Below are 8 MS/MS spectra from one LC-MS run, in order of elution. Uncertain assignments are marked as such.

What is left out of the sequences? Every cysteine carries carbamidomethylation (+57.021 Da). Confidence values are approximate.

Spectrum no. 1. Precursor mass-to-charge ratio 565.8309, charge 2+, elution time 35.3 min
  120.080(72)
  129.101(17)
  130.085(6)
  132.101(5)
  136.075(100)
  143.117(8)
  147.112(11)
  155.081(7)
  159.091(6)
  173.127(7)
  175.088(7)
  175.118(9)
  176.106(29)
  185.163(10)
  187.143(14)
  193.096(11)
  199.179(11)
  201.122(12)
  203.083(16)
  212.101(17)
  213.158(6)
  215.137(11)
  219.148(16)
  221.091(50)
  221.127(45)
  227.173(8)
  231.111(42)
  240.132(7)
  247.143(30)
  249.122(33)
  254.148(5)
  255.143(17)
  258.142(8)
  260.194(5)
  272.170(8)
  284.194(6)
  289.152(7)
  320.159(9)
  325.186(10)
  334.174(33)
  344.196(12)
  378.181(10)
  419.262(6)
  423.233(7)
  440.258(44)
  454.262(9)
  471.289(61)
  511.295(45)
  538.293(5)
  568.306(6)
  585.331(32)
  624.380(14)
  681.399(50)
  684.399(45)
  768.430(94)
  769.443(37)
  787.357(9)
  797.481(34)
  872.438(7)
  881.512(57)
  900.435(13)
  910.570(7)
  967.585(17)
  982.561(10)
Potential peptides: unknown
Observed mass: 1129.647 Da

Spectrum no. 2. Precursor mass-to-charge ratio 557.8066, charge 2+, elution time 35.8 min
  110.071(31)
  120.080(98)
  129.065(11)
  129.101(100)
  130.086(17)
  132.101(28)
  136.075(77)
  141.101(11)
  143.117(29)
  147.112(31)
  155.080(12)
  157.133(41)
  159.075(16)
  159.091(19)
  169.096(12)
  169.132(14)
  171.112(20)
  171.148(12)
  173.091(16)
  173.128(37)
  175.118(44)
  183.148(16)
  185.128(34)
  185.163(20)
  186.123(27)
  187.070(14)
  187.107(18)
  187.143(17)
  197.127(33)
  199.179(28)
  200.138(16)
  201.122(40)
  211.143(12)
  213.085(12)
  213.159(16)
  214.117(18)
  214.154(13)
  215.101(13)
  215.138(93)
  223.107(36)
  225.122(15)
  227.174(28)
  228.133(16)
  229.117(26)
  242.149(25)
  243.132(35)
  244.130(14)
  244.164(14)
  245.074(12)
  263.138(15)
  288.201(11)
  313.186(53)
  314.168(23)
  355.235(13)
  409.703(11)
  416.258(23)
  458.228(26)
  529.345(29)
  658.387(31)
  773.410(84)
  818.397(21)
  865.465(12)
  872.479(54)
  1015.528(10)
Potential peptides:
* ELVDELQLR (prob. 0.98)
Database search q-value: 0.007 | Observed mass: 1113.599 Da
Fragment ions:
  110.071(31) <none>
  120.080(98) <none>
  129.065(11) <none>
  129.101(100) <none>
  130.086(17) <none>
  132.101(28) <none>
  136.075(77) <none>
  141.101(11) <none>
  143.117(29) <none>
  147.112(31) <none>
  155.080(12) <none>
  157.133(41) <none>
  159.075(16) <none>
  159.091(19) <none>
  169.096(12) <none>
  169.132(14) <none>
  171.112(20) <none>
  171.148(12) <none>
  173.091(16) <none>
  173.128(37) <none>
  175.118(44) <y1>
  183.148(16) <none>
  185.128(34) <none>
  185.163(20) <none>
  186.123(27) <none>
  187.070(14) <none>
  187.107(18) <none>
  187.143(17) <none>
  197.127(33) <none>
  199.179(28) <none>
  200.138(16) <none>
  201.122(40) <none>
  211.143(12) <none>
  213.085(12) <none>
  213.159(16) <none>
  214.117(18) <none>
  214.154(13) <none>
  215.101(13) <none>
  215.138(93) <a2>
  223.107(36) <none>
  225.122(15) <b2-H2O>
  227.174(28) <none>
  228.133(16) <none>
  229.117(26) <none>
  242.149(25) <none>
  243.132(35) <b2>
  244.130(14) <none>
  244.164(14) <none>
  245.074(12) <none>
  263.138(15) <none>
  288.201(11) <y2>
  313.186(53) <none>
  314.168(23) <none>
  355.235(13) <internal LQL>
  409.703(11) <none>
  416.258(23) <y3>
  458.228(26) <none>
  529.345(29) <y4>
  658.387(31) <y5>
  773.410(84) <y6>
  818.397(21) <none>
  865.465(12) <none>
  872.479(54) <y7>
  1015.528(10) <none>

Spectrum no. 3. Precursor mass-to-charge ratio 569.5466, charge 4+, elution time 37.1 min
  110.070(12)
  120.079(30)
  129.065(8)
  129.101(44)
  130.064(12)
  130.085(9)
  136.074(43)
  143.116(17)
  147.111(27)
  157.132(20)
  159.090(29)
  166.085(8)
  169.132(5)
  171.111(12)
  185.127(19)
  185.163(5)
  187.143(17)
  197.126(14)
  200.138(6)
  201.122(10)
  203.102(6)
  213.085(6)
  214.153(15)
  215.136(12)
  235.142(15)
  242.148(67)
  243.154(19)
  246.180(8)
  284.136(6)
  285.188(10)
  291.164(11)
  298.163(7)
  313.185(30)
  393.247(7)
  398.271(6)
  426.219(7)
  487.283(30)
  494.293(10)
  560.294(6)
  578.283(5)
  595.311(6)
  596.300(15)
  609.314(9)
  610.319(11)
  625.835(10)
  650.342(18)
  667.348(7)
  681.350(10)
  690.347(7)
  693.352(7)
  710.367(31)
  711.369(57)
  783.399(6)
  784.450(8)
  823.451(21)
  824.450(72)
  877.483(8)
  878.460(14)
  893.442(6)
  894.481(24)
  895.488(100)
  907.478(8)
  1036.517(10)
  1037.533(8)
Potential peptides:
* QLKQDPWETIEEKYPVGSK (prob. 0.99)
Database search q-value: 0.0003 | Observed mass: 2274.157 Da
Fragment ions:
  110.070(12) <none>
  120.079(30) <none>
  129.065(8) <none>
  129.101(44) <y1-H2O>
  130.064(12) <none>
  130.085(9) <y1-NH3>
  136.074(43) <imm Y>
  143.116(17) <none>
  147.111(27) <y1>
  157.132(20) <none>
  159.090(29) <imm W>
  166.085(8) <none>
  169.132(5) <none>
  171.111(12) <none>
  185.127(19) <none>
  185.163(5) <none>
  187.143(17) <none>
  197.126(14) <none>
  200.138(6) <none>
  201.122(10) <none>
  203.102(6) <none>
  213.085(6) <none>
  214.153(15) <a2>
  215.136(12) <none>
  235.142(15) <y5-H2O^2>
  242.148(67) <b2>
  243.154(19) <none>
  246.180(8) <none>
  284.136(6) <none>
  285.188(10) <none>
  291.164(11) <y3>
  298.163(7) <b5-H2O^2>
  313.185(30) <none>
  393.247(7) <none>
  398.271(6) <none>
  426.219(7) <none>
  487.283(30) <y5>
  494.293(10) <none>
  560.294(6) <none>
  578.283(5) <none>
  595.311(6) <b5-H2O>
  596.300(15) <b5-NH3>
  609.314(9) <none>
  610.319(11) <none>
  625.835(10) <y11^2>
  650.342(18) <y6>
  667.348(7) <none>
  681.350(10) <b17^3>
  690.347(7) <y12^2>
  693.352(7) <b6-NH3>
  710.367(31) <b18^3>
  711.369(57) <none>
  783.399(6) <y13^2>
  784.450(8) <none>
  823.451(21) <none>
  824.450(72) <none>
  877.483(8) <none>
  878.460(14) <b7-H2O>
  893.442(6) <none>
  894.481(24) <none>
  895.488(100) <none>
  907.478(8) <y8>
  1036.517(10) <y9>
  1037.533(8) <none>

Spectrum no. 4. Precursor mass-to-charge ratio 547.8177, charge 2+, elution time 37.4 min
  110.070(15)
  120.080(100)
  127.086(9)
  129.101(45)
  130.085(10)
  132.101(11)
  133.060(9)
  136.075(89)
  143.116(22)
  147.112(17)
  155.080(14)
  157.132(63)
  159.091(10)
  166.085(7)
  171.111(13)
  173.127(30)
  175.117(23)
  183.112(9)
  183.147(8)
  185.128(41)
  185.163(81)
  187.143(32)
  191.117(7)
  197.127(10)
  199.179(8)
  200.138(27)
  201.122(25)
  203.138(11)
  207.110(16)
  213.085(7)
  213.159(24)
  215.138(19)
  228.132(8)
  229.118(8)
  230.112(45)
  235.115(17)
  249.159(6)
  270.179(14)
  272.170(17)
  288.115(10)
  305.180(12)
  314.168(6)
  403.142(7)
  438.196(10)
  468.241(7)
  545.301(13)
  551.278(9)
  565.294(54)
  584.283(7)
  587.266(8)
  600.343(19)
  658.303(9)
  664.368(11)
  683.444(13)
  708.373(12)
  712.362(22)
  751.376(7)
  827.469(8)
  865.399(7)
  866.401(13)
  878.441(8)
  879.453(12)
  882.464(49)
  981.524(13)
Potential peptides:
* IVGIFPYGTK (prob. 0.99)
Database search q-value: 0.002 | Observed mass: 1093.621 Da
Fragment ions:
  110.070(15) <none>
  120.080(100) <imm F>
  127.086(9) <none>
  129.101(45) <y1-H2O>
  130.085(10) <y1-NH3>
  132.101(11) <none>
  133.060(9) <none>
  136.075(89) <imm Y>
  143.116(22) <none>
  147.112(17) <y1>
  155.080(14) <none>
  157.132(63) <none>
  159.091(10) <none>
  166.085(7) <none>
  171.111(13) <none>
  173.127(30) <none>
  175.117(23) <none>
  183.112(9) <none>
  183.147(8) <none>
  185.128(41) <none>
  185.163(81) <a2>
  187.143(32) <none>
  191.117(7) <none>
  197.127(10) <none>
  199.179(8) <none>
  200.138(27) <none>
  201.122(25) <none>
  203.138(11) <none>
  207.110(16) <none>
  213.085(7) <none>
  213.159(24) <b2>
  215.138(19) <none>
  228.132(8) <none>
  229.118(8) <none>
  230.112(45) <none>
  235.115(17) <none>
  249.159(6) <none>
  270.179(14) <b3>
  272.170(17) <none>
  288.115(10) <none>
  305.180(12) <y3>
  314.168(6) <none>
  403.142(7) <none>
  438.196(10) <none>
  468.241(7) <y4>
  545.301(13) <none>
  551.278(9) <none>
  565.294(54) <y5>
  584.283(7) <none>
  587.266(8) <none>
  600.343(19) <none>
  658.303(9) <none>
  664.368(11) <none>
  683.444(13) <none>
  708.373(12) <none>
  712.362(22) <y6>
  751.376(7) <none>
  827.469(8) <none>
  865.399(7) <none>
  866.401(13) <none>
  878.441(8) <none>
  879.453(12) <none>
  882.464(49) <y8>
  981.524(13) <y9>

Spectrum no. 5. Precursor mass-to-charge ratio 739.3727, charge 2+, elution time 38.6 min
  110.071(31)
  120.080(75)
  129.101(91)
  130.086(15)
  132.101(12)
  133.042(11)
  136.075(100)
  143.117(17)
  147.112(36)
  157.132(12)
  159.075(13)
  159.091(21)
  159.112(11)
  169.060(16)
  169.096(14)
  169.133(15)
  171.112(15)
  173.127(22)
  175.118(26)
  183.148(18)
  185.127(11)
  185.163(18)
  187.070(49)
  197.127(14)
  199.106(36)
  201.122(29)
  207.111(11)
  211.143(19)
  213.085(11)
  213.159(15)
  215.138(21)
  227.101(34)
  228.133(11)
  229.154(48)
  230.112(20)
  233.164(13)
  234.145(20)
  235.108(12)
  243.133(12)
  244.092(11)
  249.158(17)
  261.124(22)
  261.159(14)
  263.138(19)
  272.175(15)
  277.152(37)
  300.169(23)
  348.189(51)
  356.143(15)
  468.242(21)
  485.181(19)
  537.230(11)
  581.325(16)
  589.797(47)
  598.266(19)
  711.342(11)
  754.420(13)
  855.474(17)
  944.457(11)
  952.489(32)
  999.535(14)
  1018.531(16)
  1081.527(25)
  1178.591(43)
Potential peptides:
* EGLPEEEIIAYSK (prob. 0.98)
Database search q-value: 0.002 | Observed mass: 1476.731 Da
Fragment ions:
  110.071(31) <none>
  120.080(75) <none>
  129.101(91) <y1-H2O>
  130.086(15) <y1-NH3>
  132.101(12) <none>
  133.042(11) <none>
  136.075(100) <imm Y>
  143.117(17) <none>
  147.112(36) <y1>
  157.132(12) <none>
  159.075(13) <a2>
  159.091(21) <none>
  159.112(11) <none>
  169.060(16) <b2-H2O>
  169.096(14) <none>
  169.133(15) <none>
  171.112(15) <none>
  173.127(22) <none>
  175.118(26) <none>
  183.148(18) <none>
  185.127(11) <none>
  185.163(18) <none>
  187.070(49) <b2>
  197.127(14) <none>
  199.106(36) <none>
  201.122(29) <none>
  207.111(11) <none>
  211.143(19) <none>
  213.085(11) <none>
  213.159(15) <none>
  215.138(21) <none>
  227.101(34) <none>
  228.133(11) <none>
  229.154(48) <none>
  230.112(20) <none>
  233.164(13) <none>
  234.145(20) <y2>
  235.108(12) <none>
  243.133(12) <none>
  244.092(11) <none>
  249.158(17) <none>
  261.124(22) <none>
  261.159(14) <none>
  263.138(19) <none>
  272.175(15) <none>
  277.152(37) <none>
  300.169(23) <none>
  348.189(51) <internal IAY>
  356.143(15) <internal PEE>
  468.242(21) <y4>
  485.181(19) <internal PEEE>
  537.230(11) <none>
  581.325(16) <y5>
  589.797(47) <y10^2>
  598.266(19) <internal PEEEI>
  711.342(11) <none>
  754.420(13) <none>
  855.474(17) <none>
  944.457(11) <none>
  952.489(32) <y8>
  999.535(14) <none>
  1018.531(16) <none>
  1081.527(25) <b10>
  1178.591(43) <y10>

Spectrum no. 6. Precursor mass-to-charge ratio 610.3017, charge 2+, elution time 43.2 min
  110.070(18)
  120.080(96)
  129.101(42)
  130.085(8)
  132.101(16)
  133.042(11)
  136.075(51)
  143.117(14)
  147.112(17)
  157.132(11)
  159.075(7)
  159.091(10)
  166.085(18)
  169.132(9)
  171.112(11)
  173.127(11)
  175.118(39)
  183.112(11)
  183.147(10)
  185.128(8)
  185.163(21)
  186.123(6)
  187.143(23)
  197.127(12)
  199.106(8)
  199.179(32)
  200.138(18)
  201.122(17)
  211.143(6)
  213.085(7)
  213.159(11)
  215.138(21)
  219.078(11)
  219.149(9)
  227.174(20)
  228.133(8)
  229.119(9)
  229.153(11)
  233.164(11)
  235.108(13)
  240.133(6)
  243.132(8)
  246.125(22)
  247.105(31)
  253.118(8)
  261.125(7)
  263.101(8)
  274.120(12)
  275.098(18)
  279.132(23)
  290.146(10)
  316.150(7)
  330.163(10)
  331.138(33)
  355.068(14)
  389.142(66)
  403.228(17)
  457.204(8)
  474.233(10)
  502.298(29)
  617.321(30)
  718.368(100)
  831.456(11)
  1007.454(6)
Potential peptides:
* [Gln->pyro-Glu]-QYNITDLVDR (prob. 0.95)
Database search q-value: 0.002 | Observed mass: 1218.589 Da
Fragment ions:
  110.070(18) <none>
  120.080(96) <none>
  129.101(42) <none>
  130.085(8) <none>
  132.101(16) <none>
  133.042(11) <none>
  136.075(51) <imm Y>
  143.117(14) <none>
  147.112(17) <none>
  157.132(11) <none>
  159.075(7) <none>
  159.091(10) <none>
  166.085(18) <none>
  169.132(9) <none>
  171.112(11) <none>
  173.127(11) <none>
  175.118(39) <y1>
  183.112(11) <none>
  183.147(10) <none>
  185.128(8) <none>
  185.163(21) <none>
  186.123(6) <none>
  187.143(23) <none>
  197.127(12) <none>
  199.106(8) <none>
  199.179(32) <none>
  200.138(18) <none>
  201.122(17) <none>
  211.143(6) <none>
  213.085(7) <none>
  213.159(11) <none>
  215.138(21) <none>
  219.078(11) <none>
  219.149(9) <none>
  227.174(20) <none>
  228.133(8) <none>
  229.119(9) <none>
  229.153(11) <none>
  233.164(11) <none>
  235.108(13) <none>
  240.133(6) <none>
  243.132(8) <none>
  246.125(22) <none>
  247.105(31) <a2>
  253.118(8) <none>
  261.125(7) <none>
  263.101(8) <none>
  274.120(12) <none>
  275.098(18) <b2>
  279.132(23) <none>
  290.146(10) <y2>
  316.150(7) <none>
  330.163(10) <internal ITD>
  331.138(33) <none>
  355.068(14) <none>
  389.142(66) <b3>
  403.228(17) <none>
  457.204(8) <none>
  474.233(10) <none>
  502.298(29) <y4>
  617.321(30) <y5>
  718.368(100) <y6>
  831.456(11) <y7>
  1007.454(6) <none>

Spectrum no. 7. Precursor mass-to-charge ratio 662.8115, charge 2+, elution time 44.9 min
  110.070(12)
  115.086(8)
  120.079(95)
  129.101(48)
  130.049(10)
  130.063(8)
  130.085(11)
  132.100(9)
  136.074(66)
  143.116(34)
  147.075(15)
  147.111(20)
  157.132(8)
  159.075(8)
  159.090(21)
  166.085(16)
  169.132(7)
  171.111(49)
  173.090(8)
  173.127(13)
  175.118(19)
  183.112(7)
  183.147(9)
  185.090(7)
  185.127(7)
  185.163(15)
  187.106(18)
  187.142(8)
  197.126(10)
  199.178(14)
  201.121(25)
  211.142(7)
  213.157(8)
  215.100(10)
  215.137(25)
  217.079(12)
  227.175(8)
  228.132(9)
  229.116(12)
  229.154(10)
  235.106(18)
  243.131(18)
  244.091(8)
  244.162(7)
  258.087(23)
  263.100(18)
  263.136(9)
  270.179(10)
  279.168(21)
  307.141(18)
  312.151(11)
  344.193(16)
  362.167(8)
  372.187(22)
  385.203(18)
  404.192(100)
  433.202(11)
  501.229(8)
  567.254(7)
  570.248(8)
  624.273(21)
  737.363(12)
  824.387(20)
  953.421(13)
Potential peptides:
* [Gln->pyro-Glu]-QFIESLGYPCK (prob. 0.99)
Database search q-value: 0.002 | Observed mass: 1323.608 Da
Fragment ions:
  110.070(12) <none>
  115.086(8) <none>
  120.079(95) <imm F>
  129.101(48) <y1-H2O>
  130.049(10) <none>
  130.063(8) <none>
  130.085(11) <y1-NH3>
  132.100(9) <none>
  136.074(66) <imm Y>
  143.116(34) <none>
  147.075(15) <none>
  147.111(20) <y1>
  157.132(8) <none>
  159.075(8) <none>
  159.090(21) <none>
  166.085(16) <none>
  169.132(7) <none>
  171.111(49) <none>
  173.090(8) <none>
  173.127(13) <none>
  175.118(19) <none>
  183.112(7) <none>
  183.147(9) <none>
  185.090(7) <none>
  185.127(7) <none>
  185.163(15) <none>
  187.106(18) <none>
  187.142(8) <none>
  197.126(10) <none>
  199.178(14) <none>
  201.121(25) <none>
  211.142(7) <none>
  213.157(8) <none>
  215.100(10) <none>
  215.137(25) <none>
  217.079(12) <none>
  227.175(8) <none>
  228.132(9) <none>
  229.116(12) <none>
  229.154(10) <none>
  235.106(18) <none>
  243.131(18) <none>
  244.091(8) <none>
  244.162(7) <none>
  258.087(23) <none>
  263.100(18) <none>
  263.136(9) <none>
  270.179(10) <none>
  279.168(21) <none>
  307.141(18) <y2>
  312.151(11) <none>
  344.193(16) <a3>
  362.167(8) <none>
  372.187(22) <b3>
  385.203(18) <none>
  404.192(100) <y3>
  433.202(11) <none>
  501.229(8) <b4>
  567.254(7) <y4>
  570.248(8) <b5-H2O>
  624.273(21) <y5>
  737.363(12) <y6>
  824.387(20) <y7>
  953.421(13) <y8>

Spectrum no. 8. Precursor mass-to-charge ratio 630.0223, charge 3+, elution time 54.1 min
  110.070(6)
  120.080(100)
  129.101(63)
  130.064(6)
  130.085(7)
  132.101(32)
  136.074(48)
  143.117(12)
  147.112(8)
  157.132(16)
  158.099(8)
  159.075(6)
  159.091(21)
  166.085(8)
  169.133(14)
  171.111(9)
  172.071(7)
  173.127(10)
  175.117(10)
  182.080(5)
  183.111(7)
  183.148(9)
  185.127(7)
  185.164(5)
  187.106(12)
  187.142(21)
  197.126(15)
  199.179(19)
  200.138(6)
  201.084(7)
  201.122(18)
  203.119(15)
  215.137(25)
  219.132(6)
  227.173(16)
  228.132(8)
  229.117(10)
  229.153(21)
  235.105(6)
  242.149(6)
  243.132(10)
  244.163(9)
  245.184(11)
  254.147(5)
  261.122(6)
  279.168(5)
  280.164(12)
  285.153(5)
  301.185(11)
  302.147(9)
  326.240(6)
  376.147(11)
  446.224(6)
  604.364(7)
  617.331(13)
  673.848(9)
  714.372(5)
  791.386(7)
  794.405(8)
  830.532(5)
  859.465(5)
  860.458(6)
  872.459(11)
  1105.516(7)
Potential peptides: no reliable match
Observed mass: 1887.045 Da

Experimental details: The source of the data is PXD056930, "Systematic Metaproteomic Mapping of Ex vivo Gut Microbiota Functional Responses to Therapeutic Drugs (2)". Cleaved with trypsin. Instrument = Orbitrap Exploris 480; fragmentation = HCD.